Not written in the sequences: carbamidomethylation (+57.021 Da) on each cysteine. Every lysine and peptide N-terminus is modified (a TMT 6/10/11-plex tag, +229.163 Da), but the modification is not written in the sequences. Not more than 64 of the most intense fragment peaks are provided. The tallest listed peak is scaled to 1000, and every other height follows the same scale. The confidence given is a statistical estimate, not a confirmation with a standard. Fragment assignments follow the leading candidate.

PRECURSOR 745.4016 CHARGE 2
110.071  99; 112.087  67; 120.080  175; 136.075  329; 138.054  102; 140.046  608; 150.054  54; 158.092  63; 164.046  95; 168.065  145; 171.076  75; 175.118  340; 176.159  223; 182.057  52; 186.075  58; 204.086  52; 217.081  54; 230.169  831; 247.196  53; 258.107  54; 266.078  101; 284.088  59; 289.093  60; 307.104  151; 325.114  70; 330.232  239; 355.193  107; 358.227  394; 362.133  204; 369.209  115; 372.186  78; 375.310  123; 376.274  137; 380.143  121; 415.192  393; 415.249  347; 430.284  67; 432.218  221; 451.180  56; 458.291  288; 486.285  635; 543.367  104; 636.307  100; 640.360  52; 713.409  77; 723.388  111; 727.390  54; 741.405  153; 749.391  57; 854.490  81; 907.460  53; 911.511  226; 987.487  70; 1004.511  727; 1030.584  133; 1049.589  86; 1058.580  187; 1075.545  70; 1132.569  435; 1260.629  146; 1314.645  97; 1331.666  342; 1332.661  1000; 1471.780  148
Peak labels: 175.118 [y1 +R], 432.218 [y4 +P(ox)GS], 636.307 [y6 +GF], 749.391 [y7 +I], 907.460 [y9 +GT], 1004.511 [y10 +P], 1075.545 [y11 +A], 1132.569 [y12 +G], 358.227 [b1 +Q], 415.249 [b2 +G], 486.285 [b3 +A], 640.360 [b5 +PG], 741.405 [b6 +T], 854.490 [b7 +I], 911.511 [b8 +G], 1058.580 [b9 +F], 158.092 [y1-NH3], 415.192 [y4-NH3], 987.487 [y10-NH3], 330.232 [a1], 458.291 [a3], 713.409 [a6], 1030.584 [a9], 171.076 [internal-P(ox)G], 258.107 [internal-P(ox)GS], 369.209 [internal-PGTI], 112.087 [Imm-R-NH3], 120.080 [Imm-F], 230.169 [intact tag]
Possible identities:
  QGAPGTIGFP(ox)GSR (moderate)
Observed mass: 1488.789 Da

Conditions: Taxonomy: Nematostella vectensis. Digestion enzyme: trypsin. Mass spectrometer: Q Exactive.